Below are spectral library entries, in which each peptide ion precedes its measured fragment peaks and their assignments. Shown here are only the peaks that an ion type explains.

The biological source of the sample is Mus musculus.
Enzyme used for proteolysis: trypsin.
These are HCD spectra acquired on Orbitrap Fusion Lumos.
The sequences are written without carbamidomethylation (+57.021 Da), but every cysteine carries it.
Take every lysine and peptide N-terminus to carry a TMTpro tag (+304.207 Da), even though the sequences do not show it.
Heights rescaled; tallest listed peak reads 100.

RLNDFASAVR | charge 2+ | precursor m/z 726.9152
-----
112.087  2 imm. R-NH3
120.081  2 imm. F
158.093  4 y1-NH3+
175.119  35 y1+
257.161  4 y2-NH3+
274.187  2 y2+
305.214  5 intact tag
328.197  2 y3-NH3+
345.224  2 y3+
415.230  2 y4-NH3+
432.256  2 y4+
461.315  6 b1+
503.294  2 y5+
511.292  3 b6++
545.804  2 b7-H2O++
554.807  9 b7++
581.321  4 b8-H2O++
590.327  14 b8++
632.351  2 y6-H2O+
639.860  8 b9++
650.363  49 y6+
671.423  2 b3-NH3+
688.442  3 b3+
717.911  16 p-H2O++
718.403  100 p-NH3++
748.361  2 y7-NH3+
765.385  2 y7+
786.444  9 b4-NH3+
803.470  39 b4+
862.405  2 y8-NH3+
879.433  3 y8+
933.519  2 b5-NH3+
950.537  2 b5+
992.516  10 y9+
1021.574  2 b6+
1080.614  2 a7+
1108.607  3 b7+
1151.648  7 a8+
1162.619  2 b8-NH3+
1179.646  10 b8+
1261.675  2 b9-NH3+
-----
How sure: 99%

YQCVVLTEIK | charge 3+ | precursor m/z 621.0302
-----
101.071  2 imm. Q
102.055  5 imm. E
136.076  7 imm. Y
197.128  9 internal-LT-H2O
203.103  4 internal-TE-CO
215.139  5 internal-LT
231.098  9 internal-TE
305.214  14 intact tag
440.283  6 a1+
451.320  100 y1+
468.278  11 b1+
564.405  50 y2+
596.336  23 b2+
675.443  5 y3-H2O+
693.445  13 y3+
728.375  5 a3+
756.367  40 b3+
794.497  24 y4+
827.446  8 a4+
855.436  49 b4+
907.581  9 y5+
954.506  33 b5+
1067.594  4 b6+
-----
How sure: 99%

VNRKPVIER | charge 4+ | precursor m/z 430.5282
-----
112.087  14 imm. R-NH3
158.093  9 y1-NH3+
175.119  100 y1+
304.163  8 y2+
305.215  62 intact tag
307.187  7 y5++
337.717  16 b3++
369.583  8 b4+++
376.287  9 a1+
400.219  6 y3-NH3+
404.284  26 b1+
417.246  18 y3+
434.957  7 b6+++
435.290  7 b6+++ iso1
516.316  18 y4+
518.328  12 b2+
523.340  9 y6++
545.355  7 b4-NH3++
596.343  7 y5-NH3+
613.368  82 y5+
657.402  6 b3-NH3+
674.429  9 b3+
-----
How sure: 99%

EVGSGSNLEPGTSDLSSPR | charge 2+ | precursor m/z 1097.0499
-----
175.119  7 y1+
255.145  13 y2-NH3+
272.172  10 y2+
305.215  5 intact tag
359.204  4 y3+
406.263  10 a1+
434.257  50 b1+
446.236  5 y4+
458.189  10 internal-PGTSD
505.332  4 a2+
533.325  19 b2+
559.320  64 y5+
590.347  11 b3+
649.387  5 a4+
677.380  4 b4+
761.381  4 y7+
821.439  7 b6+
919.445  4 y9+
935.478  17 b7+
998.490  6 y10-H2O+
1016.500  100 y10+
1020.564  5 a8+
1048.558  15 b8+
1088.039  9 p-H2O++
1127.528  4 y11-H2O+
1177.601  31 b9+
1258.623  9 y12+
1516.725  7 y15+
1660.780  11 y17+
1759.838  10 y18+
-----
How sure: 99%

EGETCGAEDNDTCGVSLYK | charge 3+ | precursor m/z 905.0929
-----
136.076  3 imm. Y
217.081  4 internal-DT
218.060  8 internal-CG
230.077  6 internal-DN
244.129  4 internal-GVS
305.215  9 intact tag
317.128  6 internal-CGV
434.258  19 b1+
451.321  76 y1+
474.151  5 internal-EDND
491.279  5 b2+
614.384  100 y2+
620.321  37 b3+
703.360  7 b4-H2O+
721.372  27 b4+
727.468  31 y3+
814.501  92 y4+
853.404  6 a5+
881.400  31 b5+
913.567  6 y5+
920.409  8 b6-H2O+
938.424  25 b6+
970.593  15 y6+
981.461  13 a7+
1009.459  58 b7+
1110.509  5 a8+
1130.622  5 y7+
1138.500  42 b8+
1253.529  26 b9+
1367.572  7 b10+
1482.590  11 b11+
-----
How sure: 99%